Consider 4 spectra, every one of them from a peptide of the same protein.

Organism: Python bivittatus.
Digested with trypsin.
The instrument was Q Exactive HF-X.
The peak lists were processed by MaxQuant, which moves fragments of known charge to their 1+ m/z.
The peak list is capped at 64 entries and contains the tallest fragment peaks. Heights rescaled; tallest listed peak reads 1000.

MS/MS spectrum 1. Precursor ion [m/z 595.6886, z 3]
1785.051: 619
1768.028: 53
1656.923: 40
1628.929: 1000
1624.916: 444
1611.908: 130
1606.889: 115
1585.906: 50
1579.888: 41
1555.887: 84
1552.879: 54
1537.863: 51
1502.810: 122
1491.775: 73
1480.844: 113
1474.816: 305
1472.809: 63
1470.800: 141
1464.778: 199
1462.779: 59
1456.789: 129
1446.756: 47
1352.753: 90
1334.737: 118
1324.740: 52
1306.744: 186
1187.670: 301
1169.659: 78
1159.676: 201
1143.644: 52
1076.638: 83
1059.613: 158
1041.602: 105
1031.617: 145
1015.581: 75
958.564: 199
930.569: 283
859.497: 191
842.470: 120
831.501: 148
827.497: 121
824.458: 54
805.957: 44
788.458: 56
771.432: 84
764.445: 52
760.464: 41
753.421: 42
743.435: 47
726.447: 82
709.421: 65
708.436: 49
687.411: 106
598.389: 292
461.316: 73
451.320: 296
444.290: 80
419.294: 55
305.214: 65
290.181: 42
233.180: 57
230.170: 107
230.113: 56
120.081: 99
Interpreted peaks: 120.081 F immonium | 305.214 whole tag | 451.320 y1 | 461.316 b1 | 598.389 y2 | 687.411 b3 | 708.436 y3-H2O | 709.421 y3-NH3 | 726.447 y3 | 760.464 a4 | 771.432 b4-NH3 | 788.458 b4 | 827.497 y4 | 831.501 a5 | 842.470 b5-NH3 | 859.497 b5 | 930.569 a6 | 958.564 b6 | 1031.617 a7 | 1041.602 b7-H2O | 1059.613 b7 | 1159.676 a8 | 1169.659 b8-H2O | 1187.670 b8 | 1306.744 y9-H2O | 1324.740 y9 | 1334.737 b9 | 1785.051 precursor
Proposed peptides:
#1 [TMTpro]-RPETAVTQFK[TMTpro] (prob. 0.99)

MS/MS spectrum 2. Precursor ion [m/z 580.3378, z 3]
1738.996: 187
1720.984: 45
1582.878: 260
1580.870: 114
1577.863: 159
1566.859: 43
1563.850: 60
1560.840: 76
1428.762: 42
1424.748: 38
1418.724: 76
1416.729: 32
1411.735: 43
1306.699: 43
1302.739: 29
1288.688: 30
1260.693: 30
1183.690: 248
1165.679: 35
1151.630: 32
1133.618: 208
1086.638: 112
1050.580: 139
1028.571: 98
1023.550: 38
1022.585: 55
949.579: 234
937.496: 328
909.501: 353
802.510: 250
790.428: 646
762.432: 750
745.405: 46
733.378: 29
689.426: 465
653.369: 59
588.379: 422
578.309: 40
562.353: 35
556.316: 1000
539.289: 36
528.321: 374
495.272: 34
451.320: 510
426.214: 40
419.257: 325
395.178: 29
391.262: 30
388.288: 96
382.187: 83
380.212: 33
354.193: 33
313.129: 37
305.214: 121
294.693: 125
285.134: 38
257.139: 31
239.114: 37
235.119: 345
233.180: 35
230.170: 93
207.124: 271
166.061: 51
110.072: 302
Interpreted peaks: 110.072 H immonium | 207.124 int(HP-CO) | 235.119 int(HP) | 239.114 int(TH) | 257.139 int(HF-CO) | 285.134 int(HF) | 294.693 y2++ | 305.214 whole tag | 382.187 int(PHF) | 391.262 a1 | 419.257 b1 | 451.320 y1 | 495.272 int(PHFL) | 528.321 a2 | 539.289 b2-NH3 | 556.316 b2 | 588.379 y2 | 653.369 b3 | 689.426 y3 | 733.378 int(PHFLTH) | 762.432 a4 | 790.428 b4 | 802.510 y4 | 909.501 a5 | 937.496 b5 | 949.579 y5 | 1022.585 a6 | 1050.580 b6 | 1086.638 y6 | 1133.618 b7-H2O | 1151.630 b7 | 1165.679 y7-H2O | 1183.690 y7 | 1260.693 a8 | 1288.688 b8 | 1302.739 y8-H2O | 1738.996 precursor
Proposed peptides:
#1 [TMTpro]-NHPHFLTHK[TMTpro] (prob. 0.99)

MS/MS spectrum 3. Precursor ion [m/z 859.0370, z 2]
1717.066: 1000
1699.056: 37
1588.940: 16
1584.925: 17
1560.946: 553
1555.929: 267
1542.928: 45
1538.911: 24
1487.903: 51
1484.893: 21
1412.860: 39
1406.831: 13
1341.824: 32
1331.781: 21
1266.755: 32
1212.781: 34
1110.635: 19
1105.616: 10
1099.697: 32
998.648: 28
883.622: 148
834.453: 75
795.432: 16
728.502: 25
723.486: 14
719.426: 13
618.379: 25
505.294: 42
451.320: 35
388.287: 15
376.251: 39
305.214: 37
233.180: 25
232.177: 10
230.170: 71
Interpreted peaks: 305.214 whole tag | 376.251 b1 | 451.320 y1 | 505.294 b2 | 618.379 b3 | 719.426 b4 | 834.453 b5 | 883.622 y2 | 998.648 y3 | 1099.697 y4 | 1212.781 y5 | 1266.755 b6 | 1341.824 y6 | 1717.066 precursor
Proposed peptides:
#1 [TMTpro]-AELTDK[TMTpro]K[TMTpro] (prob. 0.99)

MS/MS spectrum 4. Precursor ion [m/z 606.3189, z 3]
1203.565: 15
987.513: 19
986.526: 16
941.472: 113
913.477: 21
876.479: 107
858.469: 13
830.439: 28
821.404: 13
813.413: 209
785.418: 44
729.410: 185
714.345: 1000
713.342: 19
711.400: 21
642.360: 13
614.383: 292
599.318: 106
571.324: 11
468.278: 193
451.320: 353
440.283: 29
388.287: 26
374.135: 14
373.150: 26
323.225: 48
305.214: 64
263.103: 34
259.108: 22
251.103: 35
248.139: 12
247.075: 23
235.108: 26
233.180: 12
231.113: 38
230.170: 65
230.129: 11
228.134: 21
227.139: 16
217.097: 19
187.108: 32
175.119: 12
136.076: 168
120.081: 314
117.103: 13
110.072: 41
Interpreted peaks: 120.081 F immonium | 136.076 Y immonium | 228.134 int(VQ) | 235.108 int(FD-CO) | 247.075 int(MD) | 263.103 int(FD) | 305.214 whole tag | 440.283 a1 | 451.320 y1 | 468.278 b1 | 571.324 a2 | 599.318 b2 | 614.383 y2 | 711.400 y3-H2O | 714.345 b3 | 729.410 y3 | 785.418 a4 | 813.413 b4 | 858.469 y4-H2O | 876.479 y4 | 913.477 a5 | 941.472 b5 | 986.526 y5-H2O | 987.513 y5-NH3 | 1203.565 b7
Proposed peptides:
#1 [TMTpro]-YMDVQFDYK[TMTpro] (prob. 0.99)

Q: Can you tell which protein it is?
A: Unconventional myosin-Ic (MYO1C, A0A9F2R652).

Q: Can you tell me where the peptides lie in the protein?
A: YMDVQFDYK (166-174), NHPHFLTHK (485-493), AELTDKK (555-561), RPETAVTQFK (562-571).

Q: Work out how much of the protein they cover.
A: The peptides cover 35 of the 1029 residues, i.e. 3%.